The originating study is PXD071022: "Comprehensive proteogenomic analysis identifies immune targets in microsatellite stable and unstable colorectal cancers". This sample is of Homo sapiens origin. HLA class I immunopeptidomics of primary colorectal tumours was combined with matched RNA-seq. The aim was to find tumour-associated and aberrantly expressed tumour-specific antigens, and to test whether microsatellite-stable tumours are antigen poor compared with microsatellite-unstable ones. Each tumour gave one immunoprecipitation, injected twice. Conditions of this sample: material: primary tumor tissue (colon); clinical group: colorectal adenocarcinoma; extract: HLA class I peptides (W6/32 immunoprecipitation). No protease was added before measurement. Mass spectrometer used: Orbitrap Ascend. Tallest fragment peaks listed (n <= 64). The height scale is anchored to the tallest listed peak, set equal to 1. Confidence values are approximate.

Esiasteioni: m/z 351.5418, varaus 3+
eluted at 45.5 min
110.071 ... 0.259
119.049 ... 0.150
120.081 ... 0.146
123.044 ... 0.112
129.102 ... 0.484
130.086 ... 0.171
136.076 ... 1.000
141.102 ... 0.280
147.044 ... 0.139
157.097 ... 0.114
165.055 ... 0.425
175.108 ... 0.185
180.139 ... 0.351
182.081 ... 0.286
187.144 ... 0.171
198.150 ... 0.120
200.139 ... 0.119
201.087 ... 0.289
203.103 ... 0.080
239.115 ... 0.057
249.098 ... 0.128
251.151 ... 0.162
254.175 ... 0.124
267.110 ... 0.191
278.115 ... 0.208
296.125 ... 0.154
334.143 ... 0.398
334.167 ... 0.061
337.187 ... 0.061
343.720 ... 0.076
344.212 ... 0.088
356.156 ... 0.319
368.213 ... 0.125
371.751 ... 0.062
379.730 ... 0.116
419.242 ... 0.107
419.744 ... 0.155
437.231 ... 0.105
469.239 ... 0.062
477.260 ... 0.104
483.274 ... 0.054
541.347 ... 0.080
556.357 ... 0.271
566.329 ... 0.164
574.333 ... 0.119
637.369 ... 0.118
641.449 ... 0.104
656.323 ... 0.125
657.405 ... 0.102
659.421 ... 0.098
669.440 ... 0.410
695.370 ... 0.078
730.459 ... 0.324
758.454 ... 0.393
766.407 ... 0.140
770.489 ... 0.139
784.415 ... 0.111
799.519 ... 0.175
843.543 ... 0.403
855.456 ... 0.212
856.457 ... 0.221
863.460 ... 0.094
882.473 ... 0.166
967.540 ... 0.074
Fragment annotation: 136.076 is imm. Y, 758.454 is b7, 730.459 is a7, 182.081 is y1, 175.108 is a2, 574.333 is b5, 379.730 is b7 2+, 157.097 is b3-H2O 2+, 344.212 is b6 2+, 203.103 is b2
Top candidate: TTKSRLALY
Reliability: 99%
PTMs: none | Chemical formula: C47H81N13O14 | Theoretical neutral mass: 1051.6026 Da | Mass error: +0.9 ppm | Explained intensity: 23% | Bonds covered: 5 of 8 | Source protein: Interferon-induced protein with tetratricopeptide repeats 5 (IFIT5, Q13325) | Location: 46-54 | Neutral mass: 1051.604 Da | Order not fixed by the main ion series: K3-R5